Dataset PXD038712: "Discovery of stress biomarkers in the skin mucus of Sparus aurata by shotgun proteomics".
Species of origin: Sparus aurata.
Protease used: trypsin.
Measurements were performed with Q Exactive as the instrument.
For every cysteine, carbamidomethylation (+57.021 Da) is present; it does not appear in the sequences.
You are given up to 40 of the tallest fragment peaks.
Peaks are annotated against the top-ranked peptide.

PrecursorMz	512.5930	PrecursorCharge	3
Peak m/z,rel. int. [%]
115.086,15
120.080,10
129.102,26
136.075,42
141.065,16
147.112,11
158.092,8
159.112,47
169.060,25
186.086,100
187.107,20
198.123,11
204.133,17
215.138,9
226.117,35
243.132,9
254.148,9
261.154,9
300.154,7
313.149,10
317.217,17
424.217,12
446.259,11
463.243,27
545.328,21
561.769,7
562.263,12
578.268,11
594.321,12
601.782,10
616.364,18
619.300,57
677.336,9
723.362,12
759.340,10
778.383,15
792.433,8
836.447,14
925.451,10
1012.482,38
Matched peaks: {"120.080": "imm. F", "129.102": "y1-H2O", "147.112": "y1", "158.092": "a2", "169.060": "b2-NH3", "186.086": "b2", "198.123": "internal PQ-CO", "226.117": "internal PQ", "313.149": "internal PQS", "463.243": "y3", "561.769": "y9-H2O²⁺", "562.263": "y9-NH3²⁺", "578.268": "y4", "619.300": "y10²⁺", "677.336": "y5", "778.383": "y6", "925.451": "y7", "1012.482": "y8"}
Call: ANIPQSFTVDCRK
Conf.: 99%
Runners-up: none close
Modifications: only the fixed ones | Elemental formula: C65H106N20O21S | Error: +0.6 ppm | Explained intensity: 55% | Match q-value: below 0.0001 | Protein: Filamin B (FLNB, A0A671XTP3) | Residues: 1444-1456 | Organism: Sparus aurata | Observed mass: 1534.757 Da